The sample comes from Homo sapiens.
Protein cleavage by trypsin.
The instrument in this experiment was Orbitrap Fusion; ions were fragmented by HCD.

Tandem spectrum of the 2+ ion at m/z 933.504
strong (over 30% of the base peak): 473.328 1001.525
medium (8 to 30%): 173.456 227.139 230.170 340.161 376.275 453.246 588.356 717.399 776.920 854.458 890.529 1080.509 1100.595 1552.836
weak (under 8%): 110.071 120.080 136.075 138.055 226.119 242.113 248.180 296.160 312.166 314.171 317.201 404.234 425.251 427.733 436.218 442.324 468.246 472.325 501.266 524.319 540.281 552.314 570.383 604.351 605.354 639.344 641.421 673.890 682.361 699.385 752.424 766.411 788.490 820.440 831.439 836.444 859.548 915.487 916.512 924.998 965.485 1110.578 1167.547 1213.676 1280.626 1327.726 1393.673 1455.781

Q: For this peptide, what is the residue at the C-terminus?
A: Lysine, K.

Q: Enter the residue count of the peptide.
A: The peptide is 15 residues long.

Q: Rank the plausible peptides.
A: (+42.01)-ALSPGANLVFHEDPK(+229.16) (0.99)

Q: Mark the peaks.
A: y1+ = 376.275; y2+ = 473.328; y3+ = 588.356; y4+ = 717.399; y5+ = 854.458; y6+ = 1001.525; y7+ = 1100.595; y8+ = 1213.676; y9+ = 1327.726; y11+ = 1455.781; y12+ = 1552.836; y12++ = 776.920; y13++ = 820.440; b2+ = 227.139; b3+ = 314.171; b5+ = 468.246; b8+ = 766.411; b13+ = 1393.673; y4-H2O+ = 699.385; y5-H2O+ = 836.444; b3-H2O+ = 296.160; internal PGA = 226.119; internal SPG = 242.113; internal PGAN = 340.161; internal PGANL = 453.246; internal PGANLV = 552.314; H immonium = 110.071; F immonium = 120.080; whole tag = 230.170